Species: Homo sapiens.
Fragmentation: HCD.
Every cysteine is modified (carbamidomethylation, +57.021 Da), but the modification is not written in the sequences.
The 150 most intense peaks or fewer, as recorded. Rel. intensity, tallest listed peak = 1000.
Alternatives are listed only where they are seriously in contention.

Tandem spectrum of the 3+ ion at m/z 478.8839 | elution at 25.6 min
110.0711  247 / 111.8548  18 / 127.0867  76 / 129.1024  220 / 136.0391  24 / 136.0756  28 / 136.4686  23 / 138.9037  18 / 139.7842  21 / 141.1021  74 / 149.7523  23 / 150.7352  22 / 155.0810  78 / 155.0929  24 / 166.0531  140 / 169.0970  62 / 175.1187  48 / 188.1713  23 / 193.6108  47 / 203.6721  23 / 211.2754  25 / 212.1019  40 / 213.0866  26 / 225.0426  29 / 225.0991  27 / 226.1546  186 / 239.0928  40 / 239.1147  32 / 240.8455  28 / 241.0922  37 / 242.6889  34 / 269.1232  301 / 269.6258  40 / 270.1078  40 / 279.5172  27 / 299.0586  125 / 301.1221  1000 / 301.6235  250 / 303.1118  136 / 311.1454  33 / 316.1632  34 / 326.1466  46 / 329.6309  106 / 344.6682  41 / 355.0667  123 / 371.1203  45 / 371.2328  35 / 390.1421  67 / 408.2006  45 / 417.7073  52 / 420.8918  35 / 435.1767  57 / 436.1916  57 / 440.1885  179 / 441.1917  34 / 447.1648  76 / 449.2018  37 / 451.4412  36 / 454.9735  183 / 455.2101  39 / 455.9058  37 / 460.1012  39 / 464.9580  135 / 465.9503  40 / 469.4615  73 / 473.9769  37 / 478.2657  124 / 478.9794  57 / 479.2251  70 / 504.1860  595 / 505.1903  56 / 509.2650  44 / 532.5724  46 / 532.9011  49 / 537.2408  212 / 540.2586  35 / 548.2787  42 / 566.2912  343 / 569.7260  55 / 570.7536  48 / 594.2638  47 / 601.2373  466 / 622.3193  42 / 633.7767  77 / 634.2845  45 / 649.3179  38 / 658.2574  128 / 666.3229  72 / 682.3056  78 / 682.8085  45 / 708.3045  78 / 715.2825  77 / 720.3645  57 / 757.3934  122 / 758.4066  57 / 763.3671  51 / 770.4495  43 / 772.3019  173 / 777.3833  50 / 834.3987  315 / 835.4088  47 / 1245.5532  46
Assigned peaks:
166.0531  y_1 +M[+15.9949]
303.1118  y_2 +H
390.1421  y_3 +S
447.1648  y_4 +G
504.1860  y_5 +G
601.2373  y_6 +P
301.1221  y_6 2+
658.2574  y_7 +G
329.6309  y_7 2+
715.2825  y_8 +G
772.3019  y_9 +G
435.1767  y_10 2+ +P
569.7260  y_13 2+ +PDG
633.7767  y_14 2+ +K
682.3056  y_15 2+ +P
169.0970  b_2 +AP
509.2650  b_5 +KPD
566.2912  b_6 +G
720.3645  b_8 +PG
777.3833  b_9 +G
834.3987  b_10 +G
417.7073  b_10 2+
239.1147  y_2-CH4SO
326.1466  y_3-CH4SO
440.1885  y_5-CH4SO
537.2408  y_6-CH4SO
269.1232  y_6-CH4SO 2+
594.2638  y_7-CH4SO
708.3045  y_9-CH4SO
548.2787  b_6-H2O
141.1021  a_2
127.0867  internal-GP-CO
155.0810  internal-GP
212.1019  internal-GPG
213.0866  internal-PD
225.0991  internal-SH
226.1546  internal-PK
270.1078  internal-PDG
436.1916  internal-PGGSH
110.0711  Imm-H
269.6258  y_6-CH4SO 2+ M+1
301.6235  y_6 2+ M+1
441.1917  y_5-CH4SO M+1
505.1903  y_5 M+1
634.2845  y_14 2+ M+1
682.8085  y_15 2+ M+1
835.4088  b_10 M+1
Sequence: APKPDGPGGGPGGSHM[+15.9949]
Reliability: 99%
Alternatives: none in contention
Mods: oxidation on M16 | Monoisotopic mass: 1433.6358 Da | Bonds covered: 14 of 15 | Taxon: Homo sapiens | Order not fixed by the main ion series: P4-D5